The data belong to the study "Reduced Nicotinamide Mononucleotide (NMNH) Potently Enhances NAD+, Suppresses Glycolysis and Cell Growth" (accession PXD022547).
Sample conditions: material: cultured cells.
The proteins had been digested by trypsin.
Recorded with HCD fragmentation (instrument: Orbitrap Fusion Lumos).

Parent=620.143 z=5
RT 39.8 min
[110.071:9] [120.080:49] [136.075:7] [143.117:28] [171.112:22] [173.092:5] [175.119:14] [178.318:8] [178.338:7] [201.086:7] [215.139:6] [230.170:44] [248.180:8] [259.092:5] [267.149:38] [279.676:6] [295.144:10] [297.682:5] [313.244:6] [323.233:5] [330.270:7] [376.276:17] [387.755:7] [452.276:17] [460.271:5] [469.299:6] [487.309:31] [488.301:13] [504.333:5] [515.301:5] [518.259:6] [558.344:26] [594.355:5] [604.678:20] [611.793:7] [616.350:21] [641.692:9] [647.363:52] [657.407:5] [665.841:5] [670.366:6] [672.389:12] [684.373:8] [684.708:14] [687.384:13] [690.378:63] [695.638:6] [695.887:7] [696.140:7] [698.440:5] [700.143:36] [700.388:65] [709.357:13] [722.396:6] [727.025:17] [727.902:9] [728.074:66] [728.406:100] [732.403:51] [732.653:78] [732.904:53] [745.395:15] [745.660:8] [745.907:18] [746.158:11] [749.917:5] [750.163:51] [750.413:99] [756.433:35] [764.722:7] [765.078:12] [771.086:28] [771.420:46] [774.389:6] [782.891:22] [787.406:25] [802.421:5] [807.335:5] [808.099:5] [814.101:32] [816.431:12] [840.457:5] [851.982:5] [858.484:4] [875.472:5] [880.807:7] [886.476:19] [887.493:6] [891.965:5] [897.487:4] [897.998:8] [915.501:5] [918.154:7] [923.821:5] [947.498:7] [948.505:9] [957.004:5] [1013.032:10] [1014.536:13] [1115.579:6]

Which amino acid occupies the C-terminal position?
Arginine (R).

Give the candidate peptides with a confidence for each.
VAEK(tmt)EELEQGSRPAPTLEEEK(tmt)IR (0.99)

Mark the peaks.
a(2) = 143.12, b(2) = 171.11, y(1) = 175.12, intact tag = 230.17, y(3)^2 = 323.23, y(4)^2 = 387.76, y(5)^2 = 452.28, AEK(tmt) internal = 558.34, y(14)^3 = 604.68, EK(tmt)E internal = 616.35, y(15)^3 = 647.36, b(4) = 657.41, y(9)^2 = 672.39, AEK(tmt)E internal = 687.38, y(16)^3 = 690.38, y(17)^3 = 728.07, y(17)^3+i = 728.41, EK(tmt)EE internal = 745.40, y(11)^2 = 756.43, y(18)^3 = 771.09, y(18)^3+i = 771.42, y(19)^3 = 814.10, b(6)-H2O = 897.49, y(14)-NH3^2 = 898.00, b(6) = 915.50

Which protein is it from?
SH2 domain-containing protein 4A (SH2D4A, Q9H788), residues 149 to 171.